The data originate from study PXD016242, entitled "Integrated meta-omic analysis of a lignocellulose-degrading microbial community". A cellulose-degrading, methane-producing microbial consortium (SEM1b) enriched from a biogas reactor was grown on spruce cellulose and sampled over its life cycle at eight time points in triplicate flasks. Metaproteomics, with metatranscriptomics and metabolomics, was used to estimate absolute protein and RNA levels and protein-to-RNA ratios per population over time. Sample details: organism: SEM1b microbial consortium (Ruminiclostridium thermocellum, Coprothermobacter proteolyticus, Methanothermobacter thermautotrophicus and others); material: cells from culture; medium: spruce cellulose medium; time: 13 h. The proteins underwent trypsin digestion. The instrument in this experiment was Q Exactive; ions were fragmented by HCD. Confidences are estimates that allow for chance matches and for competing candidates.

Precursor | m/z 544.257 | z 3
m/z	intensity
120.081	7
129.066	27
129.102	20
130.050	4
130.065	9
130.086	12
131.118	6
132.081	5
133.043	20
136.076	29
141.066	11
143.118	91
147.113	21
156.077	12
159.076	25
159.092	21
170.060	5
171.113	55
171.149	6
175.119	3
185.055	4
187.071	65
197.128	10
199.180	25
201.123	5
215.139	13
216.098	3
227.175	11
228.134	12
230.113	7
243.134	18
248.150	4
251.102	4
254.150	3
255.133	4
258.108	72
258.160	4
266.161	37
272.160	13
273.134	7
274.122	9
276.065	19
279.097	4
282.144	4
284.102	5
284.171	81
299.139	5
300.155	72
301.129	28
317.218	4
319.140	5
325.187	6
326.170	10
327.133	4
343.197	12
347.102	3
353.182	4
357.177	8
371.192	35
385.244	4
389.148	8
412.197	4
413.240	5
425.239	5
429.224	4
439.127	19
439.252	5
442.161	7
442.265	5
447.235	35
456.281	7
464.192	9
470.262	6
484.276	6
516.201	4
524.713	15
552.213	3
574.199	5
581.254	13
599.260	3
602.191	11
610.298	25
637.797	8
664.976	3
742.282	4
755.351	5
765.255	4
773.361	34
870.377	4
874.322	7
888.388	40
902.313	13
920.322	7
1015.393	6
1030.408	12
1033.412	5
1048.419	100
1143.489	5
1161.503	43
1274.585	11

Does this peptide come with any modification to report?
Yes, it has carbamidomethylation on C7.

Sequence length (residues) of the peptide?
The peptide has 13 residues.

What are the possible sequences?
VAGELLC(cam)DYYYHK (prob. 0.99)

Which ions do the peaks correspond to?
y7: 1048.419
a2: 143.118
y2: 284.171
int AGE: 258.108
int GEL: 300.155
int GE: 187.071
b2: 171.113
y8: 1161.503
y6: 888.388
y2-H2O: 266.161
y3: 447.235
int AGEL: 371.192
y5: 773.361
immonium Y: 136.076
int YH: 301.129
int AG: 129.066
int LL-CO: 199.180
y4: 610.298
int GE-CO: 159.076
y1: 147.113
y1-H2O: 129.102
immonium C(cam): 133.043
int C(cam)DY: 439.127
int C(cam)D: 276.065
int EL: 243.134
y7^2: 524.713
y8^2: 581.254
int EL-CO: 215.139
y7-H2O: 1030.408
y1-NH3: 130.086
b3: 228.134
int LL: 227.175
y9: 1274.585
int C(cam)DYY: 602.191
int LC(cam): 274.122
int YYH: 464.192
int LC(cam)D: 389.148
y9^2: 637.797
b4: 357.177
int YH-CO: 273.134
int DYY: 442.161
b5: 470.262
int GELL: 413.240
int YY-CO: 299.139
a5: 442.265
y8-H2O: 1143.489
int GEL-H2O: 282.144
int YY: 327.133
y3-H2O: 429.224
y6-H2O: 870.377
int DY-CO: 251.102
y7-NH3^2: 516.201
int DY: 279.097
int LC(cam)DY: 552.213